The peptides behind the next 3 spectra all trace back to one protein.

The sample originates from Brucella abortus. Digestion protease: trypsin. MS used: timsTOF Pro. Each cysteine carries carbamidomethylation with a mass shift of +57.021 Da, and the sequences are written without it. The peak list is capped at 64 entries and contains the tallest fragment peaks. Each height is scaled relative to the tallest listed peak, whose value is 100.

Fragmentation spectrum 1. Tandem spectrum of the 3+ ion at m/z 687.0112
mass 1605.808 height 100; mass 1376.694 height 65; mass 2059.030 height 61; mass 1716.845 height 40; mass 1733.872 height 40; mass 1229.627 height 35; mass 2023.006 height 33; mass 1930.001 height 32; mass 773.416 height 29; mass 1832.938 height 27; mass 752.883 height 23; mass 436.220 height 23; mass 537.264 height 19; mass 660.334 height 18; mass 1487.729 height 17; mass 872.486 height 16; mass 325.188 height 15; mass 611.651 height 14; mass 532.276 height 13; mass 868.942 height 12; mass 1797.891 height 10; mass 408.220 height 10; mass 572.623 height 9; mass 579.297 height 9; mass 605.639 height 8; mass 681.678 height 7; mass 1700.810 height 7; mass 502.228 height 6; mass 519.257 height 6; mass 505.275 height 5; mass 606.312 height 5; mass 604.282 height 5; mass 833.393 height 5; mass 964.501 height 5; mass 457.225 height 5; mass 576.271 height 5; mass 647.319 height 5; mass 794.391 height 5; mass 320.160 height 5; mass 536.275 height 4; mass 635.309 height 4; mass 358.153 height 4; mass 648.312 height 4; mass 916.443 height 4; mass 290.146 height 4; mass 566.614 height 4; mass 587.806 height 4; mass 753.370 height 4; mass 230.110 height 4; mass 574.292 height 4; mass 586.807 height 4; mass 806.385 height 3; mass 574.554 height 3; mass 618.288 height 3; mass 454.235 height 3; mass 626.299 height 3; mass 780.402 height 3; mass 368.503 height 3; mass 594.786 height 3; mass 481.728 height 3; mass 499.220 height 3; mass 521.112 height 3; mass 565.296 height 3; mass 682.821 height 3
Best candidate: EPVQTQFGYHVIQLEDR
Estimated probability: 99%
Alternatives: n/a
Fragment ions: 290.146 is y2, 325.188 is internal-PVQ, 358.153 is internal-GYH, 436.220 is b4-H2O, 454.235 is b4, 505.275 is y8++, 532.276 is y4, 537.264 is b5-H2O, 586.807 is y9++, 606.312 is y10-H2O++, 611.651 is y15+++, 635.309 is b11-NH3++, 660.334 is y5, 752.883 is y12++, 773.416 is y6, 794.391 is y13-H2O++, 872.486 is y7, 1229.627 is y10, 1376.694 is y11, 1487.729 is y12-NH3, 1605.808 is y13, 1716.845 is y14-NH3, 1733.872 is y14, 1832.938 is y15, 1930.001 is y16, 2059.030 is prec

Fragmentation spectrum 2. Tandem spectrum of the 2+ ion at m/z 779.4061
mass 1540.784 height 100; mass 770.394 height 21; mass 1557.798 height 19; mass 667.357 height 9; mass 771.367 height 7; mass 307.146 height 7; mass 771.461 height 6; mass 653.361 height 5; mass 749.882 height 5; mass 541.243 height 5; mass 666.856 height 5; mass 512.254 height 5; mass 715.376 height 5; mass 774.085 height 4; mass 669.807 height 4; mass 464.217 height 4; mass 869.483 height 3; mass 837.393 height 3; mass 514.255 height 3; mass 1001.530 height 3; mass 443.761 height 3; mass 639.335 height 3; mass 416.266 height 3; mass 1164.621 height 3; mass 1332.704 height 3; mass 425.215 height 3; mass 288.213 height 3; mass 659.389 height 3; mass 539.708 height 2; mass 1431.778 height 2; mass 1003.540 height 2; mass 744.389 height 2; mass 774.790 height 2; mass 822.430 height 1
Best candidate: QPPAYDQVKDQIR
Estimated probability: 99%
Alternatives: n/a
Fragment ions: 416.266 is y3, 443.761 is y7++, 514.255 is b9++, 659.389 is y5, 666.856 is y11++, 715.376 is y12++, 770.394 is prec-H2O++, 869.483 is y7-NH3, 1001.530 is y8, 1164.621 is y9, 1332.704 is y11

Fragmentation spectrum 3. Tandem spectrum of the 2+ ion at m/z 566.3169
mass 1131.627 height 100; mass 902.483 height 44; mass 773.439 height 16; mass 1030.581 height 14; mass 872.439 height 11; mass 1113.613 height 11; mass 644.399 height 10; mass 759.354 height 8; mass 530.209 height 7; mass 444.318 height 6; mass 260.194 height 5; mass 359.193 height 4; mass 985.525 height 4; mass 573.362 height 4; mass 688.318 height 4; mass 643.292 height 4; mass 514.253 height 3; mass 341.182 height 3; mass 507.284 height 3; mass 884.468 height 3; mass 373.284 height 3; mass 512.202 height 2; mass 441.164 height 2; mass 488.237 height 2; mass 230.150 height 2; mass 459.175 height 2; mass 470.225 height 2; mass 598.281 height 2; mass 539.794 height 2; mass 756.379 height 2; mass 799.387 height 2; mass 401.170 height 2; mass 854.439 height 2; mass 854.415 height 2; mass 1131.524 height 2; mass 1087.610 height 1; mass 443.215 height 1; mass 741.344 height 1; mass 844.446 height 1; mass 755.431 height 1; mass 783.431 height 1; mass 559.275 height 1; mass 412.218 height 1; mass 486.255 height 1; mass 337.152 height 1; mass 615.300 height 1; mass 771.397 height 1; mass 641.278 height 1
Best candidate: TKEEAEAIIK
Estimated probability: 99%
Alternatives: n/a
Fragment ions: 230.150 is b2, 260.194 is y2, 341.182 is b3-H2O, 359.193 is b3, 373.284 is y3, 401.170 is internal-EAEA, 444.318 is y4, 459.175 is internal-EEAE, 470.225 is b4-H2O, 488.237 is b4, 507.284 is y9-NH3++, 559.275 is b5, 573.362 is y5, 644.399 is y6, 688.318 is b6, 741.344 is b7-H2O, 755.431 is y7-H2O, 759.354 is b7, 773.439 is y7, 844.446 is a8, 872.439 is b8, 884.468 is y8-H2O, 902.483 is y8, 985.525 is b9, 1030.581 is y9, 1131.627 is prec

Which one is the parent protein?
Parvulin-like PPIase (BruAb1_1919, Q57AV6).

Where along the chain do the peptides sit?
TKEEAEAIIK (181-190), EPVQTQFGYHVIQLEDR (244-260), QPPAYDQVKDQIR (264-276).

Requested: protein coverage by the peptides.
Out of 331 residues, 40; that is 12%.